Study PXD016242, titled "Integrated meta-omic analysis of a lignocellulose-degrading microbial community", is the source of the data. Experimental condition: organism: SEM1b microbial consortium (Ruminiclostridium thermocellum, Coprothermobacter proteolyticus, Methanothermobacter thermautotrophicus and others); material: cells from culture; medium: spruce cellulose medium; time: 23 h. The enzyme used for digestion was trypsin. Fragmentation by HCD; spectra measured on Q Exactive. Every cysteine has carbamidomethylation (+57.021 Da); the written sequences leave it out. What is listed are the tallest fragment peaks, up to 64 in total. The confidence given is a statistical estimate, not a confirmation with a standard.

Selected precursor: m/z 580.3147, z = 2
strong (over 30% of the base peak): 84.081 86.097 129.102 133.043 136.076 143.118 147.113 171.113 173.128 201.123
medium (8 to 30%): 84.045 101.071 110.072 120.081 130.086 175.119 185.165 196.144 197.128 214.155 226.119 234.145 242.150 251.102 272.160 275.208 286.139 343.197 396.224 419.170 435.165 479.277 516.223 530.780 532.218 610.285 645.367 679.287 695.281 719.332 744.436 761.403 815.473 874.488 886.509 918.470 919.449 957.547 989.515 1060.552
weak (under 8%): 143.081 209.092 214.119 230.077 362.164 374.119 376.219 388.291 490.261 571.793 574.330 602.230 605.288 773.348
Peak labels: 147.113: y1 +K; 275.208: y2 +K; 388.291: y3 +I; 761.403: y6 +DEE; 874.488: y7 +L; 989.515: y8 +D; 1060.552: y9 +A; 530.780: y9^2+; 171.113: b2 +VA; 286.139: b3 +D; 129.102: y1-H2O; 130.086: y1-NH3; 143.118: a2; 374.119: DEE internal; 84.045: imm E-H2O; 84.081: imm K-NH3; 86.097: imm L/I
Candidate peptides:
1) VADLDEEIKK, probability 99%
PTMs: none
Chemical formula: C50H86N12O19
Calculated mass: 1158.6132 Da
Share of listed intensity explained: 41%
Cleavages seen: 7 of 9
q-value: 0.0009
Protein match: Type II secretion system protein E (Cthe_1107, A3DEG0)
Species: Acetivibrio thermocellus
Residues whose order the peaks leave open: D5-E7
Apparently also in the isolation window: TVAAAVAEAARK (2+, m/z 579.34): 201.123: b2; 272.160: b3; 343.197: b4; 574.330: y5; 645.367: y6; 744.436: y7; 815.473: y8; 886.509: y9; 957.547: y10